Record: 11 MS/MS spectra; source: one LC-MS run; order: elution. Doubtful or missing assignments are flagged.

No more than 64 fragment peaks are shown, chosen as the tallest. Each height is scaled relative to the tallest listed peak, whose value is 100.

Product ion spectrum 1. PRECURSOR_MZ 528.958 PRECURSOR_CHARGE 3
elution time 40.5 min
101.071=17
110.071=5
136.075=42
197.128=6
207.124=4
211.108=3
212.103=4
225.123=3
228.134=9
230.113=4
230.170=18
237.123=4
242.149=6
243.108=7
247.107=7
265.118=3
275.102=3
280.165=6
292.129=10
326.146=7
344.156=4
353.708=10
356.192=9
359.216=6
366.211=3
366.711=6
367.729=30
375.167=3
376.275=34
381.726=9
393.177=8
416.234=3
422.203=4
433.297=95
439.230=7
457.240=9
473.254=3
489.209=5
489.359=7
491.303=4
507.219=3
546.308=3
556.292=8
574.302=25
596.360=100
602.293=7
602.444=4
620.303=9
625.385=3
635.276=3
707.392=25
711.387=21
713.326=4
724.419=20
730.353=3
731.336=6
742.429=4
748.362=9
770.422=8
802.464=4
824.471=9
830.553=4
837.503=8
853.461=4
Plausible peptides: {"INQTYQLQYGK(tmt)": "99%"}
Bonds covered: 9 of 10
Observed mass: 1583.852 Da
Marked peaks: 596.360 y3, 433.297 y2, 136.075 imm Y, 376.275 y1, 707.392 y4-NH3, 724.419 y4, 230.170 cleaved tag, 101.071 imm Q, 292.129 internal YQ, 356.192 b3, 748.362 b6, 228.134 b2, 620.303 b5, 457.240 b4, 837.503 y5, 393.177 internal QTY, 247.107 internal TY-H2O, 326.146 internal NQT-H2O, 439.230 b4-H2O, 243.108 internal NQ, 602.293 b5-H2O, 242.149 internal QL, 731.336 b6-NH3, 344.156 internal NQT, 237.123 internal TY-CO, 212.103 internal QT-H2O, 230.113 internal QT, 730.353 b6-H2O, 211.108 b2-NH3, 375.167 internal QTY-H2O, 507.219 internal NQTY, 265.118 internal TY

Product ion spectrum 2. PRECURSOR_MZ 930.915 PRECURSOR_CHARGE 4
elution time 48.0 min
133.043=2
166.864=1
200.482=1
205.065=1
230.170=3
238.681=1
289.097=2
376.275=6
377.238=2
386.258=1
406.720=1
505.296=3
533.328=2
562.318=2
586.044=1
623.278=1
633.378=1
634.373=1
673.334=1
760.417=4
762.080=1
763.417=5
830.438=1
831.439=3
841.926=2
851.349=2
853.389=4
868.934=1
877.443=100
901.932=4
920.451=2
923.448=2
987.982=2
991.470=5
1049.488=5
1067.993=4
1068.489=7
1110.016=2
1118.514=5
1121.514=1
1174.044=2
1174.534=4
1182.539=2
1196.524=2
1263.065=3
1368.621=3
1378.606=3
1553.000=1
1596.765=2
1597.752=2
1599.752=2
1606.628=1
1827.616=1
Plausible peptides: {"(tmt)-FQGPTC(cam)EM(ox)C(cam)QTC(cam)LGVC(cam)AEHK(tmt)EC(cam)VQC(cam)R isolated at M+1": "99%"}
Bonds covered: 14 of 25
Observed mass: 3719.631 Da (M+1 peak)
Marked peaks: 1068.489 y15^2 isotope, 1118.514 y16^2, 1049.488 b7, 760.417 b5, 853.389 y11^2, 1067.993 y15^2, 505.296 b2, 230.170 cleaved tag, 133.043 imm C(cam), 562.318 b3, 920.451 b6, 987.982 y14^2, 851.349 y6, 1196.524 b8, 1182.539 y17^2, 377.238 b1, 673.334 y8^2

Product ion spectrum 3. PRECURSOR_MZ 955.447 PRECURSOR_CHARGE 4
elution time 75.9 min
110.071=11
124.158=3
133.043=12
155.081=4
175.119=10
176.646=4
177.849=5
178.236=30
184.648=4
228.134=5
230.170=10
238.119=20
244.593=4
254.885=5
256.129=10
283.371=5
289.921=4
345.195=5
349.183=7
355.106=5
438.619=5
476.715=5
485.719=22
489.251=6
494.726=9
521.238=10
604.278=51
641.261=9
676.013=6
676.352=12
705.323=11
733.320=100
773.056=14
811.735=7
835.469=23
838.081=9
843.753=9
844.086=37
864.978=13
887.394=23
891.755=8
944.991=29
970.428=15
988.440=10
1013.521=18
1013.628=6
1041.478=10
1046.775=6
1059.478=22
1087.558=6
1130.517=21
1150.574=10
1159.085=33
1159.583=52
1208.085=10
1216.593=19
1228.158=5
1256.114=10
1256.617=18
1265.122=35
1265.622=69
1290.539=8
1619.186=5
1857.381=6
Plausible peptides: {"(tmt)-DGSDEPGTAAC(cam)PN(deam)GSFHC(cam)TNTGYK(tmt)PLYISSR": "40%"}
Observed mass: 3817.759 Da
Marked peaks: 733.320 b5, 1265.622 y20^2 isotope, 1159.583 y18^2 isotope, 604.278 b4, 1265.122 y20^2, 1159.085 y18^2, 944.991 y14^2, 835.469 y7, 887.394 b7, 1059.478 b9, 1130.517 b10, 238.119 internal PGT-H2O, 1216.593 y19^2, 1013.521 y15^2, 1256.617 y20-NH3^2, 970.428 b8-H2O, 773.056 y18^3, 864.978 y13^2, 676.352 y15^3 isotope, 133.043 imm C(cam), 110.071 imm H, 705.323 a5, 175.119 y1, 256.129 internal PGT, 988.440 b8, 230.170 cleaved tag, 1150.574 y18-NH3^2, 1208.085 y19-NH3^2, 1256.114 y20-H2O^2, 843.753 y20^3, 1290.539 b11, 349.183 y3, 489.251 b3, 676.013 y15^3, 345.195 b1, 155.081 internal PG

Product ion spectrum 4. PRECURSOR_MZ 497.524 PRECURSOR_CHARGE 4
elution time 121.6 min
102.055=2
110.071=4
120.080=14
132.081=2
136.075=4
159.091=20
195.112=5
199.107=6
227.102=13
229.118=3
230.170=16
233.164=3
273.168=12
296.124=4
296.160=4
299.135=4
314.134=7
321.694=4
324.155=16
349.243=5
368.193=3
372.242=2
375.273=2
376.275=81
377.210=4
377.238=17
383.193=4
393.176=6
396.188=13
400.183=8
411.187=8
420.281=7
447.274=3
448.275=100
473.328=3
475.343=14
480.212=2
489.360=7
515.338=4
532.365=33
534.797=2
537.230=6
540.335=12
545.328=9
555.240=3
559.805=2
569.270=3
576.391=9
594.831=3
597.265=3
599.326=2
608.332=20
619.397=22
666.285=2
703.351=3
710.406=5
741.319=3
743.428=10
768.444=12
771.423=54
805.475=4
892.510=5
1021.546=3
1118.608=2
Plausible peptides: {"(tmt)-FAPPEPPESWSGVK(tmt) isolated at M+1": "99%"}
Bonds covered: 12 of 13
Observed mass: 1986.067 Da (M+1 peak)
Marked peaks: 448.275 b2, 376.275 y1, 771.423 b5, 532.365 y3, 619.397 y4, 608.332 y9^2, 159.091 imm W, 377.238 b1, 230.170 cleaved tag, 324.155 internal PPE, 120.080 imm F, 475.343 y2, 227.102 internal PE, 743.428 a5, 545.328 b3, 411.187 internal PPES, 314.134 internal PES, 420.281 a2, 199.107 internal PE-CO, 195.112 internal PP, 892.510 y6, 349.243 a1, 515.338 y3-NH3, 296.124 internal PES-H2O, 805.475 y5, 1021.546 y7, 597.265 internal PPESW, 559.805 y8^2, 1118.608 y8, 102.055 imm E, 599.326 y9-H2O^2

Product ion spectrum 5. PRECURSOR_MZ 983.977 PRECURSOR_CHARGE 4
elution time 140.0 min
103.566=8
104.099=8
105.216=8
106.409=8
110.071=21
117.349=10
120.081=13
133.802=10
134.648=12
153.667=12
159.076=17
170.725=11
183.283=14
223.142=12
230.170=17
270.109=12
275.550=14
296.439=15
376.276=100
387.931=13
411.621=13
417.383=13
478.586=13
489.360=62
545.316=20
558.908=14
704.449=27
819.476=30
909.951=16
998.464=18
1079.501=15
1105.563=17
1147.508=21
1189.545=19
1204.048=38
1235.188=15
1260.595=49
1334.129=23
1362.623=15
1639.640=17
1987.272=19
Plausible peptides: {"(tmt)-VTDETSGC(cam)SLTC(cam)AQ(deam)FHPDGLIFGTGTMDSQIK(tmt)": "75%"}
Observed mass: 3931.879 Da
Marked peaks: 376.276 y1, 489.360 y2, 1260.595 b21^2, 1204.048 b20^2, 819.476 y5, 704.449 y4, 1334.129 b22^2, 110.071 imm H, 1147.508 b19^2, 545.316 b3, 159.076 internal GT, 230.170 cleaved tag, 1079.501 b8, 1362.623 b23^2, 120.081 imm F, 270.109 internal PDG

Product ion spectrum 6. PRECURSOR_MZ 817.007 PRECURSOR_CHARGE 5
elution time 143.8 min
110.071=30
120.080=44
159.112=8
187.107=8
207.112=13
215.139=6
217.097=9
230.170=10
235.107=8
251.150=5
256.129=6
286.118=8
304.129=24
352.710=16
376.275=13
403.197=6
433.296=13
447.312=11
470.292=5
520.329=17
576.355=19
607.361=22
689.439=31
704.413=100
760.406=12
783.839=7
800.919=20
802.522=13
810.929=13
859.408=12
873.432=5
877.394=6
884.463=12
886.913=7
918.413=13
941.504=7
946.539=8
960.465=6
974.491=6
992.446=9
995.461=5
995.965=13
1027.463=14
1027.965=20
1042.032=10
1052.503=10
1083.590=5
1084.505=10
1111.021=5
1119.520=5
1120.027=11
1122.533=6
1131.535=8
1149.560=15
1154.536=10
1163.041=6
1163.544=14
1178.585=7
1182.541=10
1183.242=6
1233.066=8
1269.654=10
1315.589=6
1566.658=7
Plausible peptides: {"FSSVLTPTLREFESMGSESDIFTHLGEHELPSSGK(tmt)": "90%"}
Bonds covered: 15 of 34
Observed mass: 4079.999 Da
Marked peaks: 704.413 y5, 120.080 imm F, 110.071 imm H, 304.129 b3-H2O, 607.361 y4, 520.329 y3, 352.710 y5^2, 1149.560 y29^3, 376.275 y1, 810.929 y13^2, 207.112 a2, 433.296 y2, 884.463 y14^2, 760.406 y12^2, 1042.032 y17^2, 1269.654 y10, 230.170 cleaved tag, 217.097 b2-H2O, 235.107 b2, 187.107 internal SV, 159.112 internal SV-CO, 1178.585 y20^2, 215.139 internal LT, 1183.242 y30^3, 403.197 b4-H2O, 1083.590 y8, 251.150 internal HL

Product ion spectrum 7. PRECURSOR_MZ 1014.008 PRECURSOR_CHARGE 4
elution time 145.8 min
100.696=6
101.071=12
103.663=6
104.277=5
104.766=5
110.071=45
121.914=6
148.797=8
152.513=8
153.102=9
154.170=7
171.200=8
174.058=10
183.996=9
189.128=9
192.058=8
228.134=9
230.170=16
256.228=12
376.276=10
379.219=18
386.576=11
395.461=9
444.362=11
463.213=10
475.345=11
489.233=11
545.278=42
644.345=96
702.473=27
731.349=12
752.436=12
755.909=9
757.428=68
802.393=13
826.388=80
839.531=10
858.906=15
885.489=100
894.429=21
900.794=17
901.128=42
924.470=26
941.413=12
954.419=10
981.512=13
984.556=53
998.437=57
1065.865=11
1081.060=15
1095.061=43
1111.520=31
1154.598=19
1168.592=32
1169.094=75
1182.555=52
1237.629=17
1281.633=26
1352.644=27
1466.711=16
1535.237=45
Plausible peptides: {"(tmt)-GEEVLQVPMSSTSPDRVFFHLN(deam)AVALGDGGLYTC(cam)R": "20%", "(tmt)-GEEVLQVPMSSTSPDRVFFHLNAVALGDGGLYTC(cam)R isolated at M+1": "15%"}
Observed mass: 4052.003 Da
Marked peaks (best match): 885.489 b6, 644.345 b4, 826.388 y7, 1169.094 b19^2 isotope, 757.428 b5, 998.437 y9, 984.556 b7, 1182.555 y11, 1535.237 y28^2, 110.071 imm H, 1095.061 b18^2, 901.128 b22^3, 545.278 b3, 1168.592 b19^2, 1111.520 y10, 1281.633 y12, 230.170 cleaved tag, 981.512 b25^3, 101.071 imm Q, 941.413 y8, 228.134 internal QV

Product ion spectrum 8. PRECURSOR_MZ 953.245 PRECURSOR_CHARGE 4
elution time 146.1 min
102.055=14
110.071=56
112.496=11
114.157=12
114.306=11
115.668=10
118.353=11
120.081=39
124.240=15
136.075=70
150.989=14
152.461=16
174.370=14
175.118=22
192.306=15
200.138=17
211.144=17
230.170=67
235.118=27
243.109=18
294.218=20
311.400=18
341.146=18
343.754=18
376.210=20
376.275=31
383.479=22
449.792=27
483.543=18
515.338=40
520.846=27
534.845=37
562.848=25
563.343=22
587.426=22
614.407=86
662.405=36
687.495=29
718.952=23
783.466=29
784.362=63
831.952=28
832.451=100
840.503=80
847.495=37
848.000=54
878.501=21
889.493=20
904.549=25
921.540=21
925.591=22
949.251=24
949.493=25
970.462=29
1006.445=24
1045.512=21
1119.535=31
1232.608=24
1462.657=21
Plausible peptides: {"(tmt)-K(tmt)VPDGLPSALEQLYLEHNN(deam)VYSVPDSYFR": "60%", "(tmt)-K(tmt)VPDGLPSALEQLYLEHN(deam)NVYSVPDSYFR": "15%", "(tmt)-K(tmt)VPDGLPSALEQLYLEHNNVYSVPDSYFR isolated at M+1": "5%"}
The extra dalton could be deamidation or an isotope peak.
Observed mass: 3808.951 Da
Marked peaks (best match): 136.075 imm Y, 230.170 cleaved tag, 784.362 y6, 110.071 imm H, 848.000 b12^2 isotope, 120.081 imm F, 847.495 b12^2, 534.845 b6^2, 662.405 b9^2, 970.462 y8, 783.466 b11^2, 449.792 b4^2, 1232.608 y10, 718.952 b10^2, 587.426 b1, 175.118 y1, 294.218 b1^2, 343.754 b2^2, 102.055 imm E

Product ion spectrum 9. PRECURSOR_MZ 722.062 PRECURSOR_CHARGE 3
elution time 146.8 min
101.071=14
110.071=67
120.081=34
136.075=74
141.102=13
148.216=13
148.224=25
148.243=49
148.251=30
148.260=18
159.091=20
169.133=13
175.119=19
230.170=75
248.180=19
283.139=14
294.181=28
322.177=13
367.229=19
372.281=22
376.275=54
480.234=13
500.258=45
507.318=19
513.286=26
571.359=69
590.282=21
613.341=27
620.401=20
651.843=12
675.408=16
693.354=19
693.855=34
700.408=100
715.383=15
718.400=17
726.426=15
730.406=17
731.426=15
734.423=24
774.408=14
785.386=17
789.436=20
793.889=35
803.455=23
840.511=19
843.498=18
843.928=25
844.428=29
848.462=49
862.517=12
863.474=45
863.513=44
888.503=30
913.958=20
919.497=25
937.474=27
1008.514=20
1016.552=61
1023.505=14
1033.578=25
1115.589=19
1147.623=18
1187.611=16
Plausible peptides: {"(tmt)-LPYDAVHFEIELMK(tmt) isolated at M+1": "75%"}
Observed mass: 2163.164 Da (M+1 peak)
Marked peaks: 230.170 cleaved tag, 136.075 imm Y, 110.071 imm H, 376.275 y1, 120.081 imm F, 888.503 b6, 513.286 b7^2, 789.436 b5, 620.401 y3, 507.318 y2, 718.400 b4, 731.426 y4-H2O

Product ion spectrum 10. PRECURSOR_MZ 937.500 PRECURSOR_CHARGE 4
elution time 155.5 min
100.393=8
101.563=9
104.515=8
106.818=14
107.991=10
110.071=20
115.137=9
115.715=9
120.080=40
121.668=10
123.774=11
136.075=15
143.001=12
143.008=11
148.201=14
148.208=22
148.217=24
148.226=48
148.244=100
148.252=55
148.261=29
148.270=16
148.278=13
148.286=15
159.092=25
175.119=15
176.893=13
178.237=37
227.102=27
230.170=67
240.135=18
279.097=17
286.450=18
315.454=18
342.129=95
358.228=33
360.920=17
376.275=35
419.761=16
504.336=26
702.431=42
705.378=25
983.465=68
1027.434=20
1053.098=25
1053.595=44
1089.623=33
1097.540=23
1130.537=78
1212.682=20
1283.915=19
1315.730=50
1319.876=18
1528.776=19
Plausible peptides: {"(tmt)-QPYSYDFPEDVAPALGASLSHLLGATNPTQK(tmt) isolated at M+1": "85%"}
Bonds covered: 8 of 30
Observed mass: 3745.971 Da (M+1 peak)
Marked peaks: 342.129 internal PED, 1130.537 b7, 983.465 b6, 230.170 cleaved tag, 1053.595 y19^2 isotope, 702.431 y4, 120.080 imm F, 376.275 y1, 358.228 b1, 504.336 y2, 705.378 b4, 1053.098 y19^2, 110.071 imm H, 240.135 internal APA, 136.075 imm Y

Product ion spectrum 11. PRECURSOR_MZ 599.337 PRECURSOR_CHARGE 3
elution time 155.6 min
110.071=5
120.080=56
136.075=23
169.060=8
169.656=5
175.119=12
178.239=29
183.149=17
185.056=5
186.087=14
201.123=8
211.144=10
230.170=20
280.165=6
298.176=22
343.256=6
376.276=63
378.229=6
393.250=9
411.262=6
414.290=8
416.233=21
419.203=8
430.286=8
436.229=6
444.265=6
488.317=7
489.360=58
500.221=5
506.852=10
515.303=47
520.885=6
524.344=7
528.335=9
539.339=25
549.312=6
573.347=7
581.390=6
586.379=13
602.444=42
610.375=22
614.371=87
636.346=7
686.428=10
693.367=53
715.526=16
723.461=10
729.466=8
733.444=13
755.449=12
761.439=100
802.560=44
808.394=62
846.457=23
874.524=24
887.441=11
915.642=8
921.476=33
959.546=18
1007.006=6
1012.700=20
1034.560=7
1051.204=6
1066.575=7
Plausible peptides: {"(tmt)-ADVVFLLDGSINFR isolated at M+1": "99%"}
Bonds covered: 11 of 13
Observed mass: 1794.989 Da (M+1 peak)
Marked peaks: 761.439 b5, 614.371 b4, 808.394 y7, 120.080 imm F, 693.367 y6, 515.303 b3, 921.476 y8, 874.524 b6, 416.233 b2, 230.170 cleaved tag, 586.379 a4, 733.444 a5, 175.119 y1, 201.123 internal SI, 419.203 y3-NH3, 1034.560 y9, 636.346 y5, 436.229 y3, 549.312 y4

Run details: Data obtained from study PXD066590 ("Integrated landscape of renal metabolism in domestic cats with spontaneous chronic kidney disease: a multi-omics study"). The material is from Felis catus. Recorded for this sample: material: kidney medulla. The proteins were cleaved with trypsin. Acquired on Orbitrap Fusion Lumos.